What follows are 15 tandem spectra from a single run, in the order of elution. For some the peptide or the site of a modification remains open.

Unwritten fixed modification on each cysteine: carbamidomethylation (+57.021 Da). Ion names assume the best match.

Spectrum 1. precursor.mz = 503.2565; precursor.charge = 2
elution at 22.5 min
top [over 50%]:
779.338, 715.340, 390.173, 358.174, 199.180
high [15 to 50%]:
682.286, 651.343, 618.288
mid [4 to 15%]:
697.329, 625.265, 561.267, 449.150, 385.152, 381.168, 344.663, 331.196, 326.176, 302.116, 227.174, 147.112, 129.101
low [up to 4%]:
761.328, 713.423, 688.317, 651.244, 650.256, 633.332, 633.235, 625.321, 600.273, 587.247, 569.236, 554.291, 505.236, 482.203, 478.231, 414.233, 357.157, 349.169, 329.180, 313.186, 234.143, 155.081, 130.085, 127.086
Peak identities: int PG-CO (127.086), y1-H2O (129.101), y1-NH3 (130.085), y1 (147.112), int PG (155.081), a2 (199.180), b2 (227.174), y2 (234.143), int PGM(ox) (302.116), y3-H2O (313.186), y3 (331.196), y7-CH4SO²⁺ (358.174), y7-H2O²⁺ (381.168), y7²⁺ (390.173), y4-CH4SO (414.233), int PGM(ox)M(ox) (449.150), y4 (478.231), y5-CH4SO (561.267), y6-CH4SO (618.288), y5 (625.265), int PGM(ox)M(ox)PS (633.235), y6 (682.286), y7-CH4SO (715.340), y7-H2O (761.328), y7 (779.338)
Candidate: LIPGM(ox)M(ox)PSK (99%)
Chemical formula: C43H76N10O13S2; Species: Flavobacterium johnsoniae

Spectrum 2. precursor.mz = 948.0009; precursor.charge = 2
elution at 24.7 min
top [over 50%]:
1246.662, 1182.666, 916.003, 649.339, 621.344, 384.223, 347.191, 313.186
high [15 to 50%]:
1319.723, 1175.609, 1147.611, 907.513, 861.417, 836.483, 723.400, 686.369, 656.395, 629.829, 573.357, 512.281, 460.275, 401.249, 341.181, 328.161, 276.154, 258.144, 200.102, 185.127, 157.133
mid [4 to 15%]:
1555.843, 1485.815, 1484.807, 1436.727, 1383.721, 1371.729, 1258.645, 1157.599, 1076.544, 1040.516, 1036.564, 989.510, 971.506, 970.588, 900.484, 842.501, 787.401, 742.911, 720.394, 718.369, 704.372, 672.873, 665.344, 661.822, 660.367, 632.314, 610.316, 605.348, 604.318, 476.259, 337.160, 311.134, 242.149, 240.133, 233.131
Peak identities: a2 (157.133), b2 (185.127), int QA (200.102), int LQ (242.149), y2-H2O (258.144), y2 (276.154), b3 (313.186), int QAQ (328.161), int AQH (337.160), int PDK (341.181), y3 (347.191), b4 (384.223), y4 (460.275), b5 (512.281), y5 (573.357), a6 (621.344), b6-NH3 (632.314), b6 (649.339), y6-CH4SO (656.395), b12²⁺ (661.822), b13²⁺ (718.369), y6 (720.394), b8 (861.417), p-CH4SO²⁺ (916.003), y9-CH4SO (970.588), b9-H2O (971.506), b9 (989.510), b10 (1076.544), a11 (1147.611), b11-H2O (1157.599), b11 (1175.609), y11-CH4SO (1182.666), y11 (1246.662), b12-CH4SO (1258.645), y12-CH4SO (1319.723), b13-CH4SO (1371.729), y12 (1383.721), b14-CH4SO (1484.807), b14-CH4SO iso1 (1485.815), b15-CH4SO (1555.843)
Candidate: ALQAQHPDKSVM(ox)LIAEK (99%)
Chemical formula: C82H139N23O26S; Species: Flavobacterium johnsoniae

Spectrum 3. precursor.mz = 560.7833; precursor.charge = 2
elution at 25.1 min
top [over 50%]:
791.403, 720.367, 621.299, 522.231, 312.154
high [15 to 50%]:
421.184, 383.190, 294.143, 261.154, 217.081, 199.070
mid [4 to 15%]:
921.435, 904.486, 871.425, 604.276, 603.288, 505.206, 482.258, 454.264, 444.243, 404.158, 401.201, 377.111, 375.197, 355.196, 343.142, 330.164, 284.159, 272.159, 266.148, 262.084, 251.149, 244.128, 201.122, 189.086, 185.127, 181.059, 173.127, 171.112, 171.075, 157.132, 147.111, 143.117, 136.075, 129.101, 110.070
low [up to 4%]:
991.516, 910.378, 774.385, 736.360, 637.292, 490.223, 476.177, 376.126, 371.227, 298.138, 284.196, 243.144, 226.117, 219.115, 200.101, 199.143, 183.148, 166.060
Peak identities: y1-H2O (129.101), int AV-CO (143.117), y1 (147.111), int IA-CO (157.132), int AV (171.112), int SI-CO (173.127), int IA (185.127), a2 (189.086), b2-H2O (199.070), int VV (199.143), int SI (201.122), b2 (217.081), y2-H2O (243.144), y2-NH3 (244.128), y2 (261.154), int TC (262.084), int SIA (272.159), int IAV (284.196), b3-H2O (312.154), b3 (330.164), int SIAV (371.227), int TCN (376.126), b4-H2O (383.190), b4 (401.201), y3-NH3 (404.158), y3 (421.184), b5-H2O (482.258), y4-NH3 (505.206), y4 (522.231), y5-H2O (603.288), y5-NH3 (604.276), y5 (621.299), y6 (720.367), y7 (791.403), y8 (904.486), y9 (991.516)
Candidate: ESIAVVTCNK (99%)
Chemical formula: C46H81N13O17S; Species: Flavobacterium johnsoniae

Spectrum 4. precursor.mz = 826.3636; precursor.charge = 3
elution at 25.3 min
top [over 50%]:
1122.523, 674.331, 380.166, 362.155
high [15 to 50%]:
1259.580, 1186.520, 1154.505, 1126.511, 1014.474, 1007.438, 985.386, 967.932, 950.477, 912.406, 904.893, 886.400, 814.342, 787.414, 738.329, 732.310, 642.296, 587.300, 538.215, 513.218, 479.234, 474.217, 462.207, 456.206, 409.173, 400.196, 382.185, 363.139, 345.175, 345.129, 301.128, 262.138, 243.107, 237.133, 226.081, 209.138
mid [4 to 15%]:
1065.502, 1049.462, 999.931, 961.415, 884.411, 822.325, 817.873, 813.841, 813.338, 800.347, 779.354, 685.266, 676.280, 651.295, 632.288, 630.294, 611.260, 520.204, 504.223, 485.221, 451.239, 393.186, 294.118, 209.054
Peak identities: int HV-CO (209.138), b2-NH3 (226.081), int HV (237.133), b2 (243.107), y2 (262.138), int YH (301.128), y3-CH4SO (345.175), b3-H2O (362.155), b3-NH3 (363.139), b3 (380.166), int HVY (400.196), y3 (409.173), a4 (451.239), b4-NH3 (462.207), y4-CH4SO (474.217), b4 (479.234), b9²⁺ (504.223), y4-H2O (520.204), y4 (538.215), y5-CH4SO (587.300), b5 (642.296), y5 (651.295), y6-CH4SO (674.331), b13²⁺ (732.310), y6 (738.329), b6 (779.354), y7-CH4SO (787.414), b14²⁺ (813.841), b14²⁺ iso1 (814.342), b16-H2O²⁺ (904.893), y8-CH4SO (950.477), y17-CH4SO²⁺ (967.932), y17²⁺ (999.931), b9 (1007.438), y8 (1014.474), y18²⁺ (1049.462), y9-CH4SO (1065.502), y10-CH4SO (1122.523), a10 (1126.511), b10 (1154.505), y10 (1186.520), y11-CH4SO (1259.580)
Candidate: NQHVYHGGNFHGDYISLEM(ox)DK (99%)
Chemical formula: C108H153N31O35S; Species: Flavobacterium johnsoniae

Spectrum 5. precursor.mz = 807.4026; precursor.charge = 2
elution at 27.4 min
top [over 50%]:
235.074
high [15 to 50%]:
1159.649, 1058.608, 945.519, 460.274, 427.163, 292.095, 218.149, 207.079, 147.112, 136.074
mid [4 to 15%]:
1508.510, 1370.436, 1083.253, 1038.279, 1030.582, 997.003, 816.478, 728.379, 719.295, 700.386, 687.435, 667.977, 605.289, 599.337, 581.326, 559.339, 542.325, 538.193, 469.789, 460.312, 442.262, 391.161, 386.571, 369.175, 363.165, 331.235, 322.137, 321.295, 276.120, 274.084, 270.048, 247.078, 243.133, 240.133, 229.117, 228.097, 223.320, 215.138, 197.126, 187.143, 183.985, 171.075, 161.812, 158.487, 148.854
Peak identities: immonium Y (136.074), y1 (147.112), b2-CH4SO (171.075), int TI-CO (187.143), int TI-H2O (197.126), a2 (207.079), int TI (215.138), y2 (218.149), b3-CH4SO (228.097), int VE (229.117), b2 (235.074), int IE (243.133), b3-H2O (274.084), b3 (292.095), int GYT (322.137), y3 (331.235), b4-CH4SO (391.161), y4-H2O (442.262), y4 (460.274), b5-H2O (538.193), y5 (559.339), b6-CH4SO (605.289), y6 (687.435), y7 (816.478), y8 (945.519), y9 (1058.608), y10 (1159.649)
Candidate: M(ox)SGYTIEEKVEIAK (99%)
Chemical formula: C70H116N16O25S; Species: Flavobacterium johnsoniae

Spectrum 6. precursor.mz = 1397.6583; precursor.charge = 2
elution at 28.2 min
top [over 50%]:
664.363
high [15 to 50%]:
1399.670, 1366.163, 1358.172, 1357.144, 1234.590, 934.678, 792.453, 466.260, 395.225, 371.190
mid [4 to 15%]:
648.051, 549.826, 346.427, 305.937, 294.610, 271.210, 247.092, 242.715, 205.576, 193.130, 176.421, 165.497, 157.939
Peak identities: int PTAT (371.190), y3 (395.225), y4 (466.260), y6 (664.363), y7 (792.453), b11 (1234.590)
Candidate: KLSLANNENYSGESSM(ox)NFKPTATFK (60%); else another sequence or form (40%)

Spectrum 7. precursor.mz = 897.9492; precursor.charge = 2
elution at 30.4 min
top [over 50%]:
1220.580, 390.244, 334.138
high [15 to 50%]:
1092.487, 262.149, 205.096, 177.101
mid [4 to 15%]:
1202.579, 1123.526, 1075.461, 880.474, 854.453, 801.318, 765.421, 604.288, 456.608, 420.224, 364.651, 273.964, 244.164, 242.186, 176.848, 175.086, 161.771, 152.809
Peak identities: a2 (177.101), b2 (205.096), int LK (242.186), b3 (334.138), y3 (390.244), y6 (765.421), y9 (1123.526), y10-H2O (1202.579), y10 (1220.580)
Candidate: GFELKPENDFLDSRK (90%)
Chemical formula: C80H123N21O26; Species: Flavobacterium johnsoniae

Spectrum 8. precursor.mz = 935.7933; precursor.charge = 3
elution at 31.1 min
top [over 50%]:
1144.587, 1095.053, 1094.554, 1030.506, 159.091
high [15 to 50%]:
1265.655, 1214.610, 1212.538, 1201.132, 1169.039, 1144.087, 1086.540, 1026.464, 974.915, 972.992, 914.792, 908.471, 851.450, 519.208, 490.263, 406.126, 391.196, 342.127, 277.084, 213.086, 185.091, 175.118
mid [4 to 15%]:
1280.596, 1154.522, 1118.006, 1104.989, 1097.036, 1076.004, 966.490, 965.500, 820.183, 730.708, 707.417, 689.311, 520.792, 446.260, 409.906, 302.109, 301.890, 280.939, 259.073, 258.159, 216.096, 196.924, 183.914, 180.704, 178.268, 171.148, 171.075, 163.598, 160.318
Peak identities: y1 (175.118), b2-CH4SO (213.086), int ASG (216.096), b2-H2O (259.073), b2 (277.084), b3-CH4SO (342.127), b3 (406.126), b4 (519.208), y17²⁺ (851.450), y18²⁺ (908.471), y19²⁺ (972.992), y20²⁺ (1030.506), y21²⁺ (1094.554), y21²⁺ iso1 (1095.053), y22²⁺ (1144.087), y22²⁺ iso1 (1144.587), y13 (1214.610)
Candidate: M(ox)EELVKDENAFIRPSASGENLGGVAR (90%)
Chemical formula: C118H193N35O42S; Species: Flavobacterium johnsoniae

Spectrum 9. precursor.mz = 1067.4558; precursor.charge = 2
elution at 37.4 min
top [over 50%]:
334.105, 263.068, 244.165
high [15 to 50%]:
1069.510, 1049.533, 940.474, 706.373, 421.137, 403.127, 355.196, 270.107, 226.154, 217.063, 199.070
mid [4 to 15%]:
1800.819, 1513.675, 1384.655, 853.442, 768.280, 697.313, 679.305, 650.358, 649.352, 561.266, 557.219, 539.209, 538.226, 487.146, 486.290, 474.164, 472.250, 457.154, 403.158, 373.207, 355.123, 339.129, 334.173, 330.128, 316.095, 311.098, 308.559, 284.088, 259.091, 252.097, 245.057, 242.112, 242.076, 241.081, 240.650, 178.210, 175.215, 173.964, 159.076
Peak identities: int AS (159.076), b2-CH4SO (199.070), y2-H2O (226.154), int EE-H2O (241.081), y2 (244.165), b2-H2O (245.057), int EE (259.091), b2 (263.068), b3-CH4SO (270.107), b3-H2O (316.095), int AEE (330.128), b3 (334.105), int GYL (334.173), y3-H2O (355.196), y3 (373.207), b4-H2O (403.127), b4 (421.137), b5-H2O (474.164), y4 (486.290), b6-CH4SO (557.219), y5 (649.352), y6 (706.373), y7 (853.442), y8 (940.474), y9 (1069.510), y12 (1384.655), y16 (1800.819)
Candidate: M(ox)DASAEETDVESFGYLEPK (99%)
Chemical formula: C91H136N20O37S; Species: Flavobacterium johnsoniae

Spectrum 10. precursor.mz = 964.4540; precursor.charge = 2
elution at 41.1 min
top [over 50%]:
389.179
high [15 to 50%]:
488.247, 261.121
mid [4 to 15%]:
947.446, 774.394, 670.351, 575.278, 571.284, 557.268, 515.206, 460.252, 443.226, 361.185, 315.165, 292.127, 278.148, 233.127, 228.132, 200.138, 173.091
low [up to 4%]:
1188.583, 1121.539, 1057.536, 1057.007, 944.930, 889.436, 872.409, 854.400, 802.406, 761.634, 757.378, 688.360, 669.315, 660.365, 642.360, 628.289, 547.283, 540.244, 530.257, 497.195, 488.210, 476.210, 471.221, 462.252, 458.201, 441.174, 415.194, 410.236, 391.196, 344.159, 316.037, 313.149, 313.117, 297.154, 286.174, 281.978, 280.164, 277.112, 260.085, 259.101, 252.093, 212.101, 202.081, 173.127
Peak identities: b2 (173.091), b3 (286.174), y4 (462.252), y7 (774.394), y10-CH4SO (1057.536), y10 (1121.539), y11-CH4SO (1188.583)
Candidate: TALENFMSM(ox)LPNTSDIK (80%); else TALENFM(ox)SMLPNTSDIK (5%)
The fragments leave the site open.
Species: Flavobacterium johnsoniae

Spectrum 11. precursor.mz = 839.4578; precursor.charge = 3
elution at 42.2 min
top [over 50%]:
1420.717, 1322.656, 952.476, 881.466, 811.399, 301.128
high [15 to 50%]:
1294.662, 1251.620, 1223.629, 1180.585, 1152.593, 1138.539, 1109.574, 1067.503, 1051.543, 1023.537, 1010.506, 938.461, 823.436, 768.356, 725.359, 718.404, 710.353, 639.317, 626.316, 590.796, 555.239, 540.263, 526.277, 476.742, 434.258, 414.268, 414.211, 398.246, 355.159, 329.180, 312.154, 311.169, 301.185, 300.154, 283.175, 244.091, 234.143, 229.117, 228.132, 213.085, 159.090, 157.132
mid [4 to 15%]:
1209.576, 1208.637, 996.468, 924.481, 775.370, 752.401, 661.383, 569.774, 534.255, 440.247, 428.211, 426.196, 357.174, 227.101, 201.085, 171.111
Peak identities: immonium W (159.090), b2 (171.111), int GGL (228.132), y2 (234.143), a4 (301.185), b4-H2O (311.169), int PDV (312.154), b4 (329.180), int IWN (414.211), y4 (434.258), int KPDV (440.247), int PDVVE (540.263), y7 (661.383), y8 (718.404), b7-NH3 (725.359), y9 (881.466), y10 (1010.506), y11 (1109.574), y12 (1208.637), y14 (1420.717)
Candidate: IGTGIWNIIKPDVVEYGGGLTVSK (90%)
Chemical formula: C116H186N28O34; Species: Flavobacterium johnsoniae

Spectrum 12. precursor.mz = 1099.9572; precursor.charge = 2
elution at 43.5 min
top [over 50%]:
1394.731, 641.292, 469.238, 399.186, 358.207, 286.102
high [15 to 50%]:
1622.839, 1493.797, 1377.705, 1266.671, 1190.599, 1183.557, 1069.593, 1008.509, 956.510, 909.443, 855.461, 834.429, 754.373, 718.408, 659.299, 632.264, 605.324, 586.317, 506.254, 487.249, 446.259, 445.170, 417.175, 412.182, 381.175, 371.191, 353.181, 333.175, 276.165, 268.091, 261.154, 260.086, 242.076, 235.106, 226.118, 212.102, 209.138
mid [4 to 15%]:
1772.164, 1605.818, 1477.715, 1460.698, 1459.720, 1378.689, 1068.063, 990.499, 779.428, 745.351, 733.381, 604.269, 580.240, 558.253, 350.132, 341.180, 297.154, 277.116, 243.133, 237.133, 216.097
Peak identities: b3-H2O (242.076), b3 (260.086), y2 (261.154), y3-NH3 (341.180), int SFD (350.132), y3 (358.207), int YTF (412.182), y4-H2O (469.238), y4 (487.249), y5 (586.317), y6 (733.381), y7 (834.429), y10 (1183.557)
Candidate: DGSMSFDFEGEYTFVEPNK (90%)
Chemical formula: C98H135N21O35S; Species: Flavobacterium johnsoniae

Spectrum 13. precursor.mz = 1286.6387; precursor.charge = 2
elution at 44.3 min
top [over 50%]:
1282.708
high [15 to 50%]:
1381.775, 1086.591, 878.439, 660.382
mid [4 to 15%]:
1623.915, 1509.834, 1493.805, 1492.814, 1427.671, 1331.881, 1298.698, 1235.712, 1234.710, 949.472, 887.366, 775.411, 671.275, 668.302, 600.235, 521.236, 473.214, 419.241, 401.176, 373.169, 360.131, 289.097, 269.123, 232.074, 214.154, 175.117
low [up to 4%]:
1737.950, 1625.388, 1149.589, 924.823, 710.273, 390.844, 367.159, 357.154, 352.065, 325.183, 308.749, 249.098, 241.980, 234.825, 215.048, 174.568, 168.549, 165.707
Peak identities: y1 (175.117), int QVP (325.183), b3-H2O (357.154), int SQNA (401.176), y3 (419.241), b5-NH3 (600.235), y6 (660.382), b6-NH3 (671.275), y7 (775.411), y10 (1086.591), y12 (1282.708), y13 (1381.775), y14-NH3 (1492.814), y14-NH3 iso1 (1493.805), y14 (1509.834), y16 (1737.950)
Candidate: WTSQNAM(ox)DLQVPVPTIDAAVIMR (90%)
Chemical formula: C112H182N30O35S2; Species: Flavobacterium johnsoniae

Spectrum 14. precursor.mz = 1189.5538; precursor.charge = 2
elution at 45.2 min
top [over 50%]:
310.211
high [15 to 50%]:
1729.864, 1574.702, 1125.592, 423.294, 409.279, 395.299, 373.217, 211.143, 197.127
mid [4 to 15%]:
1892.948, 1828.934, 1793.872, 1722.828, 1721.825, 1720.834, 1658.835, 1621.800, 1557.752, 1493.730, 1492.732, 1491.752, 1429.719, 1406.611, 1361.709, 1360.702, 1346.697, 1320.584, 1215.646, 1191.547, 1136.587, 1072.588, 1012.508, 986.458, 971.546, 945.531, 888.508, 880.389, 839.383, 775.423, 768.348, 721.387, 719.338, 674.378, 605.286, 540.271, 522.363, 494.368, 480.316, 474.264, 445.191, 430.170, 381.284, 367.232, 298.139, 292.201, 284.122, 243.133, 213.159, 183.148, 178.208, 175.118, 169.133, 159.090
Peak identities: b3-H2O (284.122), y5 (605.286), y6 (768.348), y7 (839.383), y8 (986.458), y12 (1406.611), y14 (1574.702)
Candidate: VDSIELFPASEGFFAYQDSQK (90%)
Chemical formula: C109H156N24O36; Species: Flavobacterium johnsoniae

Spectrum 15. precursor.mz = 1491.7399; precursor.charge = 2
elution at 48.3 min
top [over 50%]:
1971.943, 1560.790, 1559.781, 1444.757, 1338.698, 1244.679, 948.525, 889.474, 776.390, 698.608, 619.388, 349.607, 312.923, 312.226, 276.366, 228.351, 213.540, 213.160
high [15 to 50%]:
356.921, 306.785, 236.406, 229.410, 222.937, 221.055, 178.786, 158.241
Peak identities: b2 (213.160), b3 (312.226), y6 (776.390), y7 (889.474), y10 (1244.679), y12 (1444.757), y13 (1559.781), y13 iso1 (1560.790), y17-CH4SO (1971.943)
Candidate: IVVFM(ox)NKVDM(ox)VDDAELLELVEMEIR (90%)
Chemical formula: C130H216N30O43S3; Species: Flavobacterium johnsoniae

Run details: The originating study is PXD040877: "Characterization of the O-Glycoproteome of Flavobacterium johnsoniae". Taxon: Flavobacterium johnsoniae UW101. The sample: strain: UW101; material: soluble fraction; extract: SDS-PAGE gel bands, trypsin digest. Enzyme: trypsin. Analysis was carried out on Orbitrap Fusion Lumos.